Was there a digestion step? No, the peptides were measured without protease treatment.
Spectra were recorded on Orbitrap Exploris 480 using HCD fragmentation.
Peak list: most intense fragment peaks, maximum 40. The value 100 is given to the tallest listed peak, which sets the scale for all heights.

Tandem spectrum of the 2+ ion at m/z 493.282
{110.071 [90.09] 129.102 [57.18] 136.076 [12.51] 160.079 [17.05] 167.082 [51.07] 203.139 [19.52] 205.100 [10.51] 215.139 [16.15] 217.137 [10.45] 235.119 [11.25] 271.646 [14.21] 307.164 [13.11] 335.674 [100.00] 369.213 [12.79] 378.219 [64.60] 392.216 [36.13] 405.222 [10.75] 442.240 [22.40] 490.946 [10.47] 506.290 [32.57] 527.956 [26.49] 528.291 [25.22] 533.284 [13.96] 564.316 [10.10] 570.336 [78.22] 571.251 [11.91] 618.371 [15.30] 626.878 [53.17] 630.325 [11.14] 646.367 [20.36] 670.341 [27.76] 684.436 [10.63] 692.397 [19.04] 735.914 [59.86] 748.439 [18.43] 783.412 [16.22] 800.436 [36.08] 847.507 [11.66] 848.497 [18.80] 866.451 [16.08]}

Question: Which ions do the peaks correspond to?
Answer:
y2 +LA 203.14
y9 848.50
b2 +HP 235.12
b4 +AV 405.22
b5^2 +H 271.65
b6^2 +A 307.16
b7 +G 670.34
b7^2 335.67
b8^2 +I 392.22
PAVHAG internal 533.28
immonium H 110.07

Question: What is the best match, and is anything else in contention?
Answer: HPAVHAGILA, high

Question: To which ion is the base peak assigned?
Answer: The peak at m/z 335.674 is assigned to b7^2, which represents the first 7 residues (HPAVHAG), charge 2+.